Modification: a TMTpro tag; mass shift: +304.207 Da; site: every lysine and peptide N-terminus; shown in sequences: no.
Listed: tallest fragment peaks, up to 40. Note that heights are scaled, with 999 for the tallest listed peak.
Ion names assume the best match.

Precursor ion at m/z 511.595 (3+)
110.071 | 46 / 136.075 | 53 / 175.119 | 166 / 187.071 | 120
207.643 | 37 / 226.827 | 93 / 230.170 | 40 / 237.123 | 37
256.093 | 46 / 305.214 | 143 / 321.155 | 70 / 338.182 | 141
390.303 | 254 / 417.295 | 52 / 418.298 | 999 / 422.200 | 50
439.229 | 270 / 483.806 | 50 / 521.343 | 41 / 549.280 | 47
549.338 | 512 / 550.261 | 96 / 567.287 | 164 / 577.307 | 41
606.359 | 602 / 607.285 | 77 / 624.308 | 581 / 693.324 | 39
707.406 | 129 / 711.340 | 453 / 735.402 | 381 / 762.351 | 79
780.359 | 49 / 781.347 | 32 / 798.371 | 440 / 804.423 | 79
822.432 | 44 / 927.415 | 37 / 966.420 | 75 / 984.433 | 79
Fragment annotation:
m/z 175.119: y(1)
m/z 338.182: y(2)
m/z 439.229: y(3)
m/z 567.287: y(4)
m/z 624.308: y(5)
m/z 711.340: y(6)
m/z 798.371: y(7)
m/z 927.415: y(8)
m/z 984.433: y(9)
m/z 418.298: b(1)
m/z 549.338: b(2)
m/z 606.359: b(3)
m/z 735.402: b(4)
m/z 822.432: b(5)
m/z 321.155: y(2)-NH3
m/z 422.200: y(3)-NH3
m/z 549.280: y(4)-H2O
m/z 550.261: y(4)-NH3
m/z 607.285: y(5)-NH3
m/z 693.324: y(6)-H2O
m/z 780.359: y(7)-H2O
m/z 781.347: y(7)-NH3
m/z 966.420: y(9)-H2O
m/z 804.423: b(5)-H2O
m/z 390.303: a(1)
m/z 521.343: a(2)
m/z 707.406: a(4)
m/z 187.071: int. GE
m/z 136.075: imm Y
m/z 305.214: whole tag
Best candidate: LMGESSGQTYR - 99%
Molecular formula: C58[13C]7H106N16[15N]2O22S | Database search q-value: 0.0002 | Residues whose order the peaks leave open: none

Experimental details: The peptides result from digestion with trypsin. Instrument: Orbitrap Fusion Lumos.